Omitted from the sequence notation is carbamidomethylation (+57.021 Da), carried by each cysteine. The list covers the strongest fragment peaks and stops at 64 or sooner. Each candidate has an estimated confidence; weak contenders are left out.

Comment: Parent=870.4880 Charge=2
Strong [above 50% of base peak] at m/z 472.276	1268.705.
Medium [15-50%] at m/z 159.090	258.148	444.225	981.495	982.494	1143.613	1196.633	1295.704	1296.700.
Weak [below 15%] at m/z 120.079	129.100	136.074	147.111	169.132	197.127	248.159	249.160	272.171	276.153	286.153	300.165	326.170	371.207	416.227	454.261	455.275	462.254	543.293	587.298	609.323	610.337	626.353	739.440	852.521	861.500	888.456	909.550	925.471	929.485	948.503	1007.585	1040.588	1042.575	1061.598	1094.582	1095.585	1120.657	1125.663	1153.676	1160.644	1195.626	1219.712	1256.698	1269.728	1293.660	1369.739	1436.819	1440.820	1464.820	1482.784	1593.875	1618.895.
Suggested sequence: GRDLAILLGMLDPVEK
ID confidence: very high, 99%
Mods: none
Formula: C77H134N20O23S
Matched intensity: 45%
Backbone bonds with an ion: 9 of 15
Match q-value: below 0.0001
From protein: Peroxiredoxin-6 (Prdx6, O08709)
Species: Mus musculus
Order taken from the database: G1-I6, P13-V14
Labelled peaks:
mz,ion
129.100,y1-H2O
147.111,y1
169.132,internal PV-CO
197.127,internal PV
258.148,y2-H2O
276.153,y2
326.170,internal LDP
454.261,y4-H2O
455.275,b9++
472.276,y4
587.298,y5
609.323,b6-NH3
626.353,b6
739.440,b7
852.521,b8
861.500,parent-H2O++
888.456,y8
909.550,b9
1040.588,b10
1153.676,b11
1268.705,b12
1436.819,a14
1464.820,b14
1593.875,b15

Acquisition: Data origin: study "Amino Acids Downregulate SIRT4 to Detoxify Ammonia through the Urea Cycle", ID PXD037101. The sample derives from Mus musculus. Experimental condition: material: liver; extract: carbamyl-lysine peptide immunoenrichment. Protein digestion was performed with trypsin. Which instrument and fragmentation? Orbitrap Fusion Lumos and HCD.